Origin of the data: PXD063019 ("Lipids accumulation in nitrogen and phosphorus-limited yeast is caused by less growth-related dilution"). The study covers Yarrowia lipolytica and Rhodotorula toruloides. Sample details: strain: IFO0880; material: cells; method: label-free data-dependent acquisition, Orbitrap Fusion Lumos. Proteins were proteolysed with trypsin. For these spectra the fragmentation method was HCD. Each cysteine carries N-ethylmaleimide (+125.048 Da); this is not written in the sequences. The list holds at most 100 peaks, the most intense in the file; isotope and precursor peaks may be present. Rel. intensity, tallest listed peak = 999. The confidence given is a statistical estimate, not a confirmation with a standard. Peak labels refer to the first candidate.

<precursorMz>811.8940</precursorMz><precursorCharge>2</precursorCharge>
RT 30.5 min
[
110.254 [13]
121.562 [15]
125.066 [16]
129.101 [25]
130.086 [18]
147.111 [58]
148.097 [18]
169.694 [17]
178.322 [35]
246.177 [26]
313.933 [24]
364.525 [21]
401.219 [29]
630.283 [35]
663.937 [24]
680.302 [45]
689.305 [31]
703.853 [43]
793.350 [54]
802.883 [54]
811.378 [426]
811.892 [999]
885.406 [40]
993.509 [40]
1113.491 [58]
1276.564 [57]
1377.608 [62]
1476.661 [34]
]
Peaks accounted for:
| m/z | ion |
|---|---|
| 147.111 | y1 |
| 246.177 | y2 |
| 993.509 | y9 |
| 703.853 | y12^2 |
| 630.283 | b5 |
| 885.406 | b8 |
| 1113.491 | b10 |
| 1276.564 | b11 |
| 1377.608 | b12 |
| 689.305 | b12^2 |
| 1476.661 | b13 |
| 129.101 | y1-H2O |
| 130.086 | y1-NH3 |
| 680.302 | b12-H2O^2 |
| 802.883 | precursor-H2O^2 |
| 811.892 | precursor^2 |
Peptide: SEEQRPGTPMYTVK
Certainty: 99%
Next best: none
Molecular formula: C69H111N19O24S
Bonds covered: 7 of 13
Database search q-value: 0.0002
Precursor neutral mass: 1621.773 Da
Residues the ladder does not order: S1-E2, E3-R5, P6-T8, P9-M10